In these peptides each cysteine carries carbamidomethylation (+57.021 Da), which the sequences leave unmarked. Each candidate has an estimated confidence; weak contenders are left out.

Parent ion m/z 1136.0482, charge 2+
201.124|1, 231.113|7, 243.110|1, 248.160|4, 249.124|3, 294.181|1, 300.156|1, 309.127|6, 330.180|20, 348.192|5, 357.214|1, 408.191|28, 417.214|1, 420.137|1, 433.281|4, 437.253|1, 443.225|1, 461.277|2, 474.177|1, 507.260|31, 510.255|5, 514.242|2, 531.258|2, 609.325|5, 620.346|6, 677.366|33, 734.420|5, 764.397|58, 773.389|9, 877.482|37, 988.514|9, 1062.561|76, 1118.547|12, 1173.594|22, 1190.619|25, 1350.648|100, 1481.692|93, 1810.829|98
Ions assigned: 248.16: y2 | 408.19: y3 | 507.26: y4 | 620.35: y5 | 677.37: y6 | 764.40: y7 | 877.48: y8 | 1062.56: y10 | 1190.62: y11 | 1350.65: y12 | 1481.69: y13 | 1810.83: y16 | 249.12: b2 | 348.19: b3 | 461.28: b4 | 988.51: y9-NH3 | 1173.59: y11-NH3 | 231.11: b2-H2O | 330.18: b3-H2O | 773.39: b7-NH3 | 433.28: a4 | 201.12: int. TV | 243.11: int. NQ | 357.21: int. SGIV | 420.14: int. QMC | 443.23: int. ISNQ | 474.18: int. CQGQ
Ranked matches: {"FTVISNQMCQGQLSGIVCTK": "99%"}
Molecular formula: C95H159N27O31S3
Calculated mass: 2270.0857 Da
Cleavages seen: 14 of 19
Protein: Fibrillin-1 (FBN1, P35555)
Taxon: Homo sapiens
Observed mass: 2270.082 Da
Specificity: one end was not made by the enzyme
Residues whose order the peaks leave open: F1-T2, S5-Q7, G11-Q12, T19-K20

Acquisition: This one is from Homo sapiens. The sample: clinical group: ovarian cancer metastasis; extract: ECM enrichment, urea solubilization, trypsin digest. enzyme=trypsin. Instrument for these spectra: Q Exactive.